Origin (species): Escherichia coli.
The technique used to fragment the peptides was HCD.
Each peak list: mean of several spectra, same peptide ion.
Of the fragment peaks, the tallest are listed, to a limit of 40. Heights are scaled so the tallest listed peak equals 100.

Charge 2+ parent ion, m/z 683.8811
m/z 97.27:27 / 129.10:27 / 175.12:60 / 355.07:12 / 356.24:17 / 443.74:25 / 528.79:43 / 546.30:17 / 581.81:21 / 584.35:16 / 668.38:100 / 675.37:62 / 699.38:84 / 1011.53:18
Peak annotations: [(175.12, "y1"), (356.24, "b3"), (546.30, "b10²⁺"), (584.35, "b5"), (668.38, "y6"), (675.37, "prec-NH3²⁺"), (699.38, "b6"), (1011.53, "y9")]
Suggested sequence: KARVEDALHATR (0.90)
PTMs: none; Elemental formula: C57H99N21O18; Theoretical neutral mass: 1365.7477 Da; Protein match: Chaperonin GroEL (groEL, P0A6F5); Species: Escherichia coli; Order taken from the database: K1-R3, V4-E5, A7-A10